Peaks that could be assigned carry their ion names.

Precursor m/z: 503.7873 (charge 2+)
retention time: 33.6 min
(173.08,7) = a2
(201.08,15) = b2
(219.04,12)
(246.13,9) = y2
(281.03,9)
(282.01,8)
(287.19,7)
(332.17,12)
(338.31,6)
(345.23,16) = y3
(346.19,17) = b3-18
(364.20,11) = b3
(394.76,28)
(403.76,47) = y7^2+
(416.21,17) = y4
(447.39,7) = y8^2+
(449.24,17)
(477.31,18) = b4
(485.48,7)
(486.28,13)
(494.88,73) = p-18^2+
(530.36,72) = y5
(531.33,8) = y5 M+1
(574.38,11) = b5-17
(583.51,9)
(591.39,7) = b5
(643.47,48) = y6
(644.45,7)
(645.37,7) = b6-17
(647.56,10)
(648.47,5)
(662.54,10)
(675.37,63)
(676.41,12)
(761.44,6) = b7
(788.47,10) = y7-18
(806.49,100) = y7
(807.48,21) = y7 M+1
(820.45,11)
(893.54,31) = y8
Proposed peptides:
* ISYINAVAR 0.99
Formula: C45H75N13O13; Calculated monoisotopic mass: 1005.5607 Da; Precursor error: -0.7 ppm; Intensity explained: 70%; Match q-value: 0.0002; Stretches of unproven order: A8-R9

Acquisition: Recorded for this sample: run type: fraction series; organism: Methanosaeta and Candidatus Velamenicoccus archaeovorus (enrichment culture); material: cells; medium: methanogenic medium with limonene as carbon source; extract: 10 000 S pellet (10kS cells); fraction: gel slice 01. Protease used: trypsin. Acquisition: CID on LTQ Orbitrap Velos. The fragment scans are low resolution (about ±0.5 m/z).